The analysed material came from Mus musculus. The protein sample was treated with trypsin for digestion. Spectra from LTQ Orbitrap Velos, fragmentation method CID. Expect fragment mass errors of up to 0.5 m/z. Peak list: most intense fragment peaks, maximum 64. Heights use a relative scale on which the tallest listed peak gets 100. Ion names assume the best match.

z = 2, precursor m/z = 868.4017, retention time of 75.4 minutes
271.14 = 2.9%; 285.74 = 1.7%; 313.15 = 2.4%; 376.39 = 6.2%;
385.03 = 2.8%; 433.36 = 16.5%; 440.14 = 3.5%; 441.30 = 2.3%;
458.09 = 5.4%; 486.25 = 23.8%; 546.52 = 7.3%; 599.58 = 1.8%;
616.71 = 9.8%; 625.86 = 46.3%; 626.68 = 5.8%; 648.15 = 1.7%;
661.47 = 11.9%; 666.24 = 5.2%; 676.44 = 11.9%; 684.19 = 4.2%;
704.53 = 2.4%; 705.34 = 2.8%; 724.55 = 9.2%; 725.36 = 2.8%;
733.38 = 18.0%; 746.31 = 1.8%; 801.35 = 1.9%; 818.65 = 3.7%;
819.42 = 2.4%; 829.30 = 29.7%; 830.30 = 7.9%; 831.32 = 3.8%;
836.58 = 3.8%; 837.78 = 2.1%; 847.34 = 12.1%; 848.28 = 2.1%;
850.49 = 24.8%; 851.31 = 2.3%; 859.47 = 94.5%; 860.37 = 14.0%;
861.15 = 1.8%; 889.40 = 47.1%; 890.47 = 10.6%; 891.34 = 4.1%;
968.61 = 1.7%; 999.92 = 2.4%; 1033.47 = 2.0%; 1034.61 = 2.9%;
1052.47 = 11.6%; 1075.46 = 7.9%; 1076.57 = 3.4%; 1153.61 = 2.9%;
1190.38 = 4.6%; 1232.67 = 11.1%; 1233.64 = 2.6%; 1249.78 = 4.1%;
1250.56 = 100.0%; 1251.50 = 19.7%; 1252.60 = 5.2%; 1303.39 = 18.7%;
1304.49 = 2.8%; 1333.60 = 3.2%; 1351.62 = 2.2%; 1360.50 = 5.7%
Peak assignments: 376.39 y1+; 433.36 y2+; 546.52 y3+; 661.47 y4+; 889.40 y5+; 1052.47 y6+; 1153.61 y7+; 1250.56 y8+; 625.86 y8++; 1351.62 y9+; 676.44 y9++; 733.38 y10++; 271.14 b1+; 385.03 b2+; 486.25 b3+; 684.19 b5+; 847.34 b6+; 1075.46 b7+; 1190.38 b8+; 1303.39 b9+; 1360.50 b10+; 1034.61 y6-H2O+; 1232.67 y8-H2O+; 1333.60 y9-H2O+; 724.55 y10-H2O++; 666.24 b5-H2O+; 829.30 b6-H2O+; 458.09 a3+; 859.47 precursor-H2O++; 848.28 b6+ isotope; 890.47 y5+ isotope; 1076.57 b7+ isotope; 1251.50 y8+ isotope; 1304.49 b9+ isotope
Proposed sequence: [Acetyl]-C[Nethylmaleimide]NTPTYC[Nethylmaleimide]DLGK[TMT6plex] - 99%
Mods: acetylation on the N-terminus, N-ethylmaleimide on C1, N-ethylmaleimide on C7 and a TMT 6/10/11-plex tag on K11; Formula: C72[13C]4H115N16[15N]O25S2; Calculated mass: 1734.7796 Da; Intensity explained: 81%; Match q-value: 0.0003; Source protein: Non-selective voltage-gated ion channel VDAC3 (Vdac3, Q60931); Protein's organism: Mus musculus; Neutral mass: 1734.789 Da; Order not fixed by the main ion series: none